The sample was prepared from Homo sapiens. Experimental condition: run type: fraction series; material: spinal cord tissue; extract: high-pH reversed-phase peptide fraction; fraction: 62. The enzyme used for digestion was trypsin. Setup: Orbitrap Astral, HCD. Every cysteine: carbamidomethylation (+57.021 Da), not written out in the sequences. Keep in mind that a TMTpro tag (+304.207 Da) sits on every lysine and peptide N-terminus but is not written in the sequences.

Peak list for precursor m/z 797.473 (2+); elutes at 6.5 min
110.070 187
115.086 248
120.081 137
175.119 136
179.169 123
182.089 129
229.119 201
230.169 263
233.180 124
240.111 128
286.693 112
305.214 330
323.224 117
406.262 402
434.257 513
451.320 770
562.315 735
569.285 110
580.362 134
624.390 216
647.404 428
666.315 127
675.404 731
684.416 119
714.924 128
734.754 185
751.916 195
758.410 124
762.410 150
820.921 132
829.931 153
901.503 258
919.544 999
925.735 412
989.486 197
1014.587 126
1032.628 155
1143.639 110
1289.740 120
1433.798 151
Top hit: EQLPELEK (99%)
Monoisotopic mass: 1592.9271 Da | Bonds covered: 6 of 7 | From protein: Rap guanine nucleotide exchange factor 4 (RAPGEF4, Q8WZA2) | Protein positions: 621-628 | Taxon: Homo sapiens | Order not fixed by the main ion series: P4-E5
Fragment matches: y1+ +K at 451.320, y2+ +E at 580.362, y5+ +PEL at 919.544, y6+ +L at 1032.628, b1+ +E at 434.257, b2+ +Q at 562.315, b3+ +L at 675.404, b5+ +PE at 901.503, b6+ +L at 1014.587, b7+ +E at 1143.639, a1+ at 406.262, a3+ at 647.404, whole tag at 305.214